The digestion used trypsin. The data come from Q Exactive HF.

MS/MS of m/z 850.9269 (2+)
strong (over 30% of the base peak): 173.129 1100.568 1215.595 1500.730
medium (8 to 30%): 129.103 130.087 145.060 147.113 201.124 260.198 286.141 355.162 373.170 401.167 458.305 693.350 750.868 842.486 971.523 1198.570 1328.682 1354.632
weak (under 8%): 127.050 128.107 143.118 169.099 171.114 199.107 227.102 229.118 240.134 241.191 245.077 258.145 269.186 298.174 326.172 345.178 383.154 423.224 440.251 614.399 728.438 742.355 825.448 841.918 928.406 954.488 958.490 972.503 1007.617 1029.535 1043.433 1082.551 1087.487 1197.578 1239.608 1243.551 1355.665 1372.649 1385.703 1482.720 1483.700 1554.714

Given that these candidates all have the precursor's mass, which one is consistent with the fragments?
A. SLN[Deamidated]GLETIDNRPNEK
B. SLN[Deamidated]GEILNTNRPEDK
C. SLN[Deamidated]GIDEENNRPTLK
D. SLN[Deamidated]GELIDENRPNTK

C, i.e. SLN[Deamidated]GIDEENNRPTLK.

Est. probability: 99%
Peak identities: a2 173.129, y10 1215.595, y13 1500.730, y9 1100.568, y13 2+ 750.868, y1 147.113, b2 201.124, y8 971.523, y7 842.486, internal N[Deamidated]GID 401.167, y1-H2O 129.103, y12 2+ 693.350, b4-H2O 355.162, y1-NH3 130.087, b4 373.170, y11 1328.682, y10-NH3 1198.570, internal LN[Deamidated]G 286.141, y2 260.198, y12 1385.703, internal GI-CO 143.118, b11 1243.551, y5 614.399, y13-NH3 1483.700, y6 728.438, y8-NH3 954.488, y13-NH3 2+ 742.355, y13-H2O 1482.720, internal GI 171.114, y10-H2O 1197.578, y7-NH3 825.448, y9-H2O 1082.551, internal LN[Deamidated] 229.118, internal DE 245.077, parent-H2O 2+ 841.918, a4 345.178, internal PT 199.107